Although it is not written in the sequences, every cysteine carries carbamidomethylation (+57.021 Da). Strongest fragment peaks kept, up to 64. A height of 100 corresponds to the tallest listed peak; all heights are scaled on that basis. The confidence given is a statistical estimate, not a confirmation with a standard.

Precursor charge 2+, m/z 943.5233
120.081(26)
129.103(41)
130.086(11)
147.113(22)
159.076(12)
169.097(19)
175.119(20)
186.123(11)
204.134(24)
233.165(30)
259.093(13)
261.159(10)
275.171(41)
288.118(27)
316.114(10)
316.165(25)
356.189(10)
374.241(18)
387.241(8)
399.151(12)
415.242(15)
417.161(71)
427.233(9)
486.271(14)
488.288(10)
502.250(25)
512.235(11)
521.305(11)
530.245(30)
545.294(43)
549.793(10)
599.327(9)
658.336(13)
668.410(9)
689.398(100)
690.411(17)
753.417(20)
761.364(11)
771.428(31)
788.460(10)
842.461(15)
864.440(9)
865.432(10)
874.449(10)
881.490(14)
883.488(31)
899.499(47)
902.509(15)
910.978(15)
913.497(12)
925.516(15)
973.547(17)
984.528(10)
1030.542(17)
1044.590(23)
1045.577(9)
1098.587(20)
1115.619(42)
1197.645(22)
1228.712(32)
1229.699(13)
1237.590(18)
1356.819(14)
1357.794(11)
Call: TGEEIKIAAANVPAFVAGK
ID confidence: 0.99
Elemental formula: C85H140N22O26
Monoisotopic mass: 1885.0309 Da
Precursor mass error: +0.6 ppm
Protein match: DNA-binding protein HU-alpha (hupA, Q9KV83)
Position in protein: 65-83
Organism: Vibrio cholerae
Order not shown by the fragments: T1-G2, P13-A14
Peak identities:
mz,ion
120.081,Imm-F
129.103,y1-H2O
130.086,y1-NH3
147.113,y1
159.076,b2
169.097,internal PA
186.123,y2-H2O
204.134,y2
259.093,internal EE
275.171,y3
288.118,b3
316.114,internal GEE
316.165,internal PAF
374.241,y4
399.151,b4-H2O
417.161,b4
486.271,internal PAFVA
502.250,a5
512.235,b5-H2O
521.305,y5
530.245,b5
549.793,b11 2+
599.327,b12 2+
658.336,b6
689.398,y7
753.417,b7-H2O
771.428,b7
788.460,y8
842.461,b8
902.509,y9
913.497,b9
973.547,y10
984.528,b10
1044.590,y11
1098.587,b11
1115.619,y12
1197.645,b12
1228.712,y13

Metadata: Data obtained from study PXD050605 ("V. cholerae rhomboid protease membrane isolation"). Sample: Vibrio cholerae O1 biovar El Tor str. N16961. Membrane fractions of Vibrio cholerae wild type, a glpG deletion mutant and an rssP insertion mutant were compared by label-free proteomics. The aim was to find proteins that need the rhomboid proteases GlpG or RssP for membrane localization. Recorded for this sample: strain: N16961; material: membrane fraction; fraction: gel band 10. Peptides were produced with trypsin as the protease. Instrument | Orbitrap Fusion Lumos.